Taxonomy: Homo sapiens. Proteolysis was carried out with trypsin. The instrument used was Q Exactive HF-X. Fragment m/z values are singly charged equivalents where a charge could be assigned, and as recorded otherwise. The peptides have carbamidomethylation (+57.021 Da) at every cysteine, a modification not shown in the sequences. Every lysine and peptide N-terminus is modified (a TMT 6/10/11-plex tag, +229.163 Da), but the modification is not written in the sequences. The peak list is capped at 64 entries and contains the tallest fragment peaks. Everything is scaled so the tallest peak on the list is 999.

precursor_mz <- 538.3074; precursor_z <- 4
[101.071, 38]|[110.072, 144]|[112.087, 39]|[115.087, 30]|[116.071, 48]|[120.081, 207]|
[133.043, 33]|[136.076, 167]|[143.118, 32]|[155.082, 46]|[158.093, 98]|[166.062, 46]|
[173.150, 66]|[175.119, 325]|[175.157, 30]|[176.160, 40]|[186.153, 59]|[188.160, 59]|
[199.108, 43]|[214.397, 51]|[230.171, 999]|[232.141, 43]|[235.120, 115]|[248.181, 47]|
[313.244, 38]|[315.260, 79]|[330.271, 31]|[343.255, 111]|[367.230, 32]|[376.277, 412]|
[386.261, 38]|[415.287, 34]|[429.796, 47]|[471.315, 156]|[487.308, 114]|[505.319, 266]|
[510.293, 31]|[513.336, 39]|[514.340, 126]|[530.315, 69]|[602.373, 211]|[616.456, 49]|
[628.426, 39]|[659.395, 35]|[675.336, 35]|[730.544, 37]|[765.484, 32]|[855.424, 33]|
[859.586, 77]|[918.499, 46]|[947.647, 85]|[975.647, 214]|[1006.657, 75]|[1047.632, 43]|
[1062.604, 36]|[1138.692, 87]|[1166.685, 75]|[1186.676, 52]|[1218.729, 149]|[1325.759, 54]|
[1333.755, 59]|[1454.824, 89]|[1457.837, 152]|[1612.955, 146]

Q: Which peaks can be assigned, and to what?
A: 376.277: y1 +K, 505.319: y2 +E, 602.373: y3 +P, 659.395: y4 +G, 343.255: b1 +I, 471.315: b2 +Q, 975.647: b4 +FK, 1218.729: b6 +QD, 1333.755: b7 +D, 487.308: y2-H2O, 315.260: a1, 947.647: a4, 101.071: imm Q, 120.081: imm F, 230.171: intact tag

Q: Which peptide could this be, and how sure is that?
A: IQFKQDDGTGPEK, probability 0.99

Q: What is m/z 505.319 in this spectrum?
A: That's y2 at m/z 505.319, in other words the last 2 residues (EK), charge 1+.

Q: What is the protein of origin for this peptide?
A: Far upstream element-binding protein 2 (KHSRP, Q92945), residues 356 to 368.

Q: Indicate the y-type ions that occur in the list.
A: y1, y2, y3 and y4.